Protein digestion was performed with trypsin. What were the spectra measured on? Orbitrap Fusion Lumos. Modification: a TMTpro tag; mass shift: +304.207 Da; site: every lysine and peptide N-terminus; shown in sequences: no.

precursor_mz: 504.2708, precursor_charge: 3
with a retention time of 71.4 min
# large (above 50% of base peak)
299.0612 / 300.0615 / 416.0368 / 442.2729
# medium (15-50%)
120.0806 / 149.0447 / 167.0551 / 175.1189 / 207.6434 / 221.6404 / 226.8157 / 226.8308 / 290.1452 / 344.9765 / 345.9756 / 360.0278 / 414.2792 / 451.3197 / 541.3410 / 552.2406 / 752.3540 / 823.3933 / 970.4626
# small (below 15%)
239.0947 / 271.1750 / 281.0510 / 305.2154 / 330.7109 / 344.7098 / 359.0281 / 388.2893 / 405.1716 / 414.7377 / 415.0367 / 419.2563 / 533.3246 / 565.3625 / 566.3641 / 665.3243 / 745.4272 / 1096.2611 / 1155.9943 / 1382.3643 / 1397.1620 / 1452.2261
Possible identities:
  HVFASLFN[Deamidated]DR: 99%
Modified residues: deamidation on N8
Molecular formula: C63[13C]7H104N16[15N]2O19
Calculated monoisotopic mass: 1509.7901 Da
Share of listed intensity explained: 36%
Bond coverage: 9 of 9
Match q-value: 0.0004
Residues the ladder does not order: none
Fragment assignments:
  175.1189 y1
  290.1452 y2
  405.1716 y3
  552.2406 y4
  665.3243 y5
  752.3540 y6
  823.3933 y7
  970.4626 y8
  442.2729 b1
  221.6404 b1^2
  541.3410 b2
  271.1750 b2^2
  344.7098 b3^2
  414.7377 b5-H2O^2
  414.2792 a1
  120.0806 imm. F
  305.2154 intact tag